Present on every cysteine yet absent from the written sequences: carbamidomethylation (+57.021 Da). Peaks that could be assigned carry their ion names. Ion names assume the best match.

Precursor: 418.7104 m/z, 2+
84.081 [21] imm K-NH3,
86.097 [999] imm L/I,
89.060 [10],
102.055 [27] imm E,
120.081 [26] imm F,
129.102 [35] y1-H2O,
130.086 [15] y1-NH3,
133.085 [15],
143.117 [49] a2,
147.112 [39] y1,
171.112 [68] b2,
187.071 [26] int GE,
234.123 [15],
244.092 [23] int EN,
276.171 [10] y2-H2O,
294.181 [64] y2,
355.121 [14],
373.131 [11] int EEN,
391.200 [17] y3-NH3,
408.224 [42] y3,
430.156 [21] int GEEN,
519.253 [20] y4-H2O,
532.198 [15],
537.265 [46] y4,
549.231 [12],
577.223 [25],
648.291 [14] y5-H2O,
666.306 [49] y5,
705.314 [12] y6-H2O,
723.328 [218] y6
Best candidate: LGEENFK
Probability: 0.99
Modified residues: none; Mass error: -1.6 ppm; Explained intensity: 95%; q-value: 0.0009; Source protein: Albumin (ALB, P02768); Protein positions: 38-44; Species: Homo sapiens; Order not shown by the fragments: none

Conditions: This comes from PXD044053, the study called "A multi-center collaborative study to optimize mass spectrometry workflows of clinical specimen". Species: Homo sapiens. Proteins were cut into peptides with trypsin. Peptide fragmentation: HCD.